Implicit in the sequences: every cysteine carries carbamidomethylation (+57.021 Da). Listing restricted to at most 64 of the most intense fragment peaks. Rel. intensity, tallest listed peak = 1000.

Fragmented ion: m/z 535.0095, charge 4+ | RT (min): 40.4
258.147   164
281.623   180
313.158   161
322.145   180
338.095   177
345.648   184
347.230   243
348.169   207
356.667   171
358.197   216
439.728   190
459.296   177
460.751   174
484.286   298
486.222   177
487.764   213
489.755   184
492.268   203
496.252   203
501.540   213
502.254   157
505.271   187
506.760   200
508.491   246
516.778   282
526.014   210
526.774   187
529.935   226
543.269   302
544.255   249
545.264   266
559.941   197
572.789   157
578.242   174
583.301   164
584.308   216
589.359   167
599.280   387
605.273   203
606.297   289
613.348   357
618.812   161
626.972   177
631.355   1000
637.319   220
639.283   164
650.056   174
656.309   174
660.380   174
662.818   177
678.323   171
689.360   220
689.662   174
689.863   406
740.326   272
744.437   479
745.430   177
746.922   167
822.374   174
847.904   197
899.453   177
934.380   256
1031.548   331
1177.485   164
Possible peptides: {"ATSFTHAMQMGTEIFHSLK": "90%"}
PTMs: none | Formula: C94H145N25O28S2 | Calculated mass: 2136.0132 Da | Error: -2.0 ppm | Explained intensity: 23% | Backbone bonds with an ion: 6 of 18 | Measured neutral mass: 2136.009 Da
What each peak is: 631.355 y5+; 744.437 y6+; 613.348 y5-H2O+; 1031.548 y9+; 484.286 y4+; 347.230 y3+; 637.319 y11-NH3++; 487.764 y8++; 572.789 y10-H2O++

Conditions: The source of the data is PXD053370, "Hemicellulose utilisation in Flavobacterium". Sample from Flavobacterium sp. F52. Experimental condition: material: whole cells; medium: minimal A medium with glucose. Digestion of the proteins employed trypsin. Instrument for these spectra: Orbitrap Fusion.